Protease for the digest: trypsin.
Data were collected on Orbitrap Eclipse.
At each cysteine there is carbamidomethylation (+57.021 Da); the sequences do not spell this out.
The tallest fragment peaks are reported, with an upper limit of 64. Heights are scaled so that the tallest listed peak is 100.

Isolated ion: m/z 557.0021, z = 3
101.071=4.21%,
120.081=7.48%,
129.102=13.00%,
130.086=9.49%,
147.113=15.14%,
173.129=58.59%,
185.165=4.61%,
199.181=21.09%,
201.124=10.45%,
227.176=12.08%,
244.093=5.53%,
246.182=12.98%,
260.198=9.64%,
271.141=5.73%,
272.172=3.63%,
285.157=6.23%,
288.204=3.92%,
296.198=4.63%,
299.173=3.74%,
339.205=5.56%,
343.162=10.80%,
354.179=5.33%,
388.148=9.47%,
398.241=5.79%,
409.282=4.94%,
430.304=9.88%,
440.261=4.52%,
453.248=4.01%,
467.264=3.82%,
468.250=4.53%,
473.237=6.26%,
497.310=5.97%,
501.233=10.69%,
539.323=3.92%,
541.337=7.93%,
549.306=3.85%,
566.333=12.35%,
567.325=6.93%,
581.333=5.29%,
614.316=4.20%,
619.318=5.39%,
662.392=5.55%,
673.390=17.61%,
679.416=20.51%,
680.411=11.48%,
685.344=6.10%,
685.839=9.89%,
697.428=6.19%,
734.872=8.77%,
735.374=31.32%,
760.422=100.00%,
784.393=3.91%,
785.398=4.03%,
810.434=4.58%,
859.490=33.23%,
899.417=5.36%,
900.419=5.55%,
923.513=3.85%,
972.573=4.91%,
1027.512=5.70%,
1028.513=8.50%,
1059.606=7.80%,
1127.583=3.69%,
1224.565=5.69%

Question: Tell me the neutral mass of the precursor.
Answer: Evaluating 3 × (m/z − 1.00728) gives 1667.984 Da.

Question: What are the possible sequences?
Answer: LLVNGLSLVSDQGLIK
Est. probability: 0.99

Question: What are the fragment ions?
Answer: 101.071 [immonium Q], 129.102 [y1-H2O], 130.086 [y1-NH3], 147.113 [y1], 173.129 [LS-CO internal], 199.181 [a2], 201.124 [LS internal], 227.176 [b2], 244.093 [DQ internal], 260.198 [y2], 271.141 [VNG internal], 285.157 [NGL internal], 299.173 [QGL internal], 388.148 [SDQG internal], 430.304 [y4], 497.310 [b5], 541.337 [y5-NH3], 673.390 [y6], 679.416 [b7-H2O], 697.428 [b7], 760.422 [y7], 859.490 [y8], 972.573 [y9], 1059.606 [y10]

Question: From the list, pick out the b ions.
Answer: b2, b5 and b7.

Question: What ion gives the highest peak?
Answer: Identity of m/z 760.422: y7 - the last 7 residues (SDQGLIK), charge 1+.

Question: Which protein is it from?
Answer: phytol kinase (KIW84_064728, A0A9D4WB25, Pisum sativum), residues 146 to 161.

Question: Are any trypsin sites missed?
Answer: There are none.